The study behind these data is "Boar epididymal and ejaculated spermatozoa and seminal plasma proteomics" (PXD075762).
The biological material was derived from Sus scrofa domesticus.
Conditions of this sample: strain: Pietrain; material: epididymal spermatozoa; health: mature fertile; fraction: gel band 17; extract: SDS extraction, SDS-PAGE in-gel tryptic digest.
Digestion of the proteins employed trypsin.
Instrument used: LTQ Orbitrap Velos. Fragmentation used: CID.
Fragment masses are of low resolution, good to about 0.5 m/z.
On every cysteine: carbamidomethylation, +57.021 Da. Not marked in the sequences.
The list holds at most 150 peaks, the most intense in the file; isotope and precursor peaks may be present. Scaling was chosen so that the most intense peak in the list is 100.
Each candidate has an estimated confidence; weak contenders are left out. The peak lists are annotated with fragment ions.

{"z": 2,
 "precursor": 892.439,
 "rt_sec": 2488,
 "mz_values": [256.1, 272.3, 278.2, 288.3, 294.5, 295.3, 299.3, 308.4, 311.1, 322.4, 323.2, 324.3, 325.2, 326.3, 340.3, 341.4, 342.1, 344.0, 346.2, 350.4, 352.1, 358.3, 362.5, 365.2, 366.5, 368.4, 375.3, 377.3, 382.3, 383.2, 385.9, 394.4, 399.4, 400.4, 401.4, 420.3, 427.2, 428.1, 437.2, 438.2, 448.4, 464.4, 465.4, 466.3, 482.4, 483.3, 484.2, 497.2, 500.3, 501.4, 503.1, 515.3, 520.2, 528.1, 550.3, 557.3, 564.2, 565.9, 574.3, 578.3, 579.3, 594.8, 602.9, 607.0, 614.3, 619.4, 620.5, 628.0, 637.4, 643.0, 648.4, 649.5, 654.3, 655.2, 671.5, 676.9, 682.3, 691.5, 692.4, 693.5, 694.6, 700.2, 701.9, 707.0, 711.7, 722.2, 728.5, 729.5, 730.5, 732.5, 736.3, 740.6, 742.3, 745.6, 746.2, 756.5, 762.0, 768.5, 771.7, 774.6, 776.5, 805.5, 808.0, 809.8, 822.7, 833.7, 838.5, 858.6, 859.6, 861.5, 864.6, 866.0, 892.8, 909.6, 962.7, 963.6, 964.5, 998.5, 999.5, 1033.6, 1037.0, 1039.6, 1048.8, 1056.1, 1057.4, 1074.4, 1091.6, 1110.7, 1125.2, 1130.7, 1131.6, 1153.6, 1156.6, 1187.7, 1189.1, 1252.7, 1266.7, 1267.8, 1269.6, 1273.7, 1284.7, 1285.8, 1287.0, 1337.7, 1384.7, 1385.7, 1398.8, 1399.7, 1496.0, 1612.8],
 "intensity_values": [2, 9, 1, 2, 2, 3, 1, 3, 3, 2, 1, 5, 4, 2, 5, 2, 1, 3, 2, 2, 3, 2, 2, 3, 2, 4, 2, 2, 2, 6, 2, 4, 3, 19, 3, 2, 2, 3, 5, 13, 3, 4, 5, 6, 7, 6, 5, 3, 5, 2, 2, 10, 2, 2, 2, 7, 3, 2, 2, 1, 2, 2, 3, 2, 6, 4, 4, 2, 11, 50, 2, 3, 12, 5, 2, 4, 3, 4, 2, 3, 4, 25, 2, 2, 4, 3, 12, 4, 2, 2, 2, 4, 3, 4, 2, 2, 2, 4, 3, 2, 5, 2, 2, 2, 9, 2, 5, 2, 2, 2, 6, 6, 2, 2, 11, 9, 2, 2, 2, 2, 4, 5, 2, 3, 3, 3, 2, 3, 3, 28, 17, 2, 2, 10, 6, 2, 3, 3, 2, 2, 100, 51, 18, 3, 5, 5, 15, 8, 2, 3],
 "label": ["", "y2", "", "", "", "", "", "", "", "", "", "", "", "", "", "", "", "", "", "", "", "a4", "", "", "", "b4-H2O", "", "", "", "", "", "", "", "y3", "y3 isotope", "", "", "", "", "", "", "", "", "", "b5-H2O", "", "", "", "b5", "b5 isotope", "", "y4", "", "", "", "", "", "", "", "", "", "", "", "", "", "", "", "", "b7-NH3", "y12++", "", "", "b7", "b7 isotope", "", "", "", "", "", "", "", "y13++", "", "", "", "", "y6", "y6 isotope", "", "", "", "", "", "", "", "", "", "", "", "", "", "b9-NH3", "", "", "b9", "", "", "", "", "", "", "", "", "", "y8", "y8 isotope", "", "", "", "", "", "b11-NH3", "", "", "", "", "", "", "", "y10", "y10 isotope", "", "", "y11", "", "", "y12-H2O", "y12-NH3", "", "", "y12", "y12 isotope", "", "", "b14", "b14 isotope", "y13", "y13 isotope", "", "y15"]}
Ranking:
1) GNTLNPGPAAYNVDQPR: 99%
Theoretical neutral mass: 1782.8649 Da
Explained intensity: 57%
Bond coverage: 10 of 16
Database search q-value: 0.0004
Order not fixed by the main ion series: G1-N2, T3-L4, P8-A9, A10-Y11, N12-V13, P16-R17